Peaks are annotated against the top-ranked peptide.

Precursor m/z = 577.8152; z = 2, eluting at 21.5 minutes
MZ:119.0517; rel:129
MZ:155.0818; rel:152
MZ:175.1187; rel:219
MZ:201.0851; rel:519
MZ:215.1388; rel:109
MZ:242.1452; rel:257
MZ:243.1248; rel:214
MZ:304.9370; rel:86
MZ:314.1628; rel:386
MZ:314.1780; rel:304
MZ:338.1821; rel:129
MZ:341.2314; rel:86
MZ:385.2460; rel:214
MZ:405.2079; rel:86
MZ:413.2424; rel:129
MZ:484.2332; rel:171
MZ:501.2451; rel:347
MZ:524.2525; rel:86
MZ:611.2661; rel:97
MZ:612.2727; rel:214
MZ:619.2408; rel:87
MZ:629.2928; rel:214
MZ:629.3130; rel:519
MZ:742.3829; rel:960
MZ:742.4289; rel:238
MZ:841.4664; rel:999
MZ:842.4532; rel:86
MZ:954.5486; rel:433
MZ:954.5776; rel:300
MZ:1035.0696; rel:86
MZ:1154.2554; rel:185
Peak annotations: 175.1187 is y1+, 338.1821 is y2+, 501.2451 is y3+, 629.3130 is y4+, 742.3829 is y5+, 841.4664 is y6+, 954.5486 is y7+, 201.0851 is b2+, 413.2424 is b4+, 612.2727 is y4-NH3+, 385.2460 is a4+
Leading candidate: AEIVLQYYR (0.99)
Elemental formula: C54H83N13O15
Calculated monoisotopic mass: 1153.6132 Da
Cleavages seen: 7 of 8
Residues whose order the peaks leave open: A1-E2

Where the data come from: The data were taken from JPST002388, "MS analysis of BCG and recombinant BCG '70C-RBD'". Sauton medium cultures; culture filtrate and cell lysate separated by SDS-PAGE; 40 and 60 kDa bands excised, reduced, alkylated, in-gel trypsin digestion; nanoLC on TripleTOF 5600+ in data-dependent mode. Digestion was done with trypsin. Acquired on TripleTOF 5600.